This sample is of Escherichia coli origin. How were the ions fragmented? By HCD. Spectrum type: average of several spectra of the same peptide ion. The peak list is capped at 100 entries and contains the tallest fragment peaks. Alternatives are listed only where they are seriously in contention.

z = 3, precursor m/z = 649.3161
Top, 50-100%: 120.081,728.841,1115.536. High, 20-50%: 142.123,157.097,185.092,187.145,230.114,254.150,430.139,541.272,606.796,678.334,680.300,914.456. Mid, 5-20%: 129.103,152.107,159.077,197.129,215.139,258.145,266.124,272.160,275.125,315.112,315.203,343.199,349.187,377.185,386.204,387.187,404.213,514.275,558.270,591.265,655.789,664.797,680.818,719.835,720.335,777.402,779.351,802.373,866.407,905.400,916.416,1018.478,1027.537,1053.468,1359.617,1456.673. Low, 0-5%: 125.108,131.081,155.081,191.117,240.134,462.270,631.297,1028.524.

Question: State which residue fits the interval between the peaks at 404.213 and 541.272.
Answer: Spacing 137.059 -> histidine (H), residue mass 137.059.

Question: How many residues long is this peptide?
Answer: The peptide is 17 residues long.

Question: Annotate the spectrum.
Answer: 404.213 = y3 | 541.272 = y4 | 678.334 = y5 | 777.402 = y6 | 914.456 = y7 | 1027.537 = y8 | 514.275 = y8++ | 1359.617 = y11 | 1456.673 = y12 | 728.841 = y12++ | 802.373 = y13++ | 866.407 = y15++ | 215.139 = b2 | 272.160 = b3 | 343.199 = b4 | 129.103 = y1-H2O | 258.145 = y2-H2O | 386.204 = y3-H2O | 387.187 = y3-NH3 | 719.835 = y12-H2O++ | 720.335 = y12-NH3++ | 197.129 = b2-H2O | 254.150 = b3-H2O | 187.145 = a2 | 315.203 = a4 | 131.081 = internal TG-CO | 155.081 = internal PG | 159.077 = internal TG | 230.114 = internal TGA | 266.124 = internal HQ | 275.125 = internal HH | 315.112 = internal PGC[Carbamidomethyl] | 377.185 = internal TGAF | 430.139 = internal PGC[Carbamidomethyl]D | 120.081 = immonium F | 1028.524 = y8 isotope

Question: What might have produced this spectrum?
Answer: ITGAFPGC[Carbamidomethyl]DIHVHHQEK (99%)

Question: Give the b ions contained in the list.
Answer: b2, b3 and b4.

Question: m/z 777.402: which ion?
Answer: The ion at m/z 777.402 is y6, corresponding to the last 6 residues (VHHQEK), charge 1+.

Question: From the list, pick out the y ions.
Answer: y3, y4, y5, y6, y7, y8, y11, y12, y13 and y15.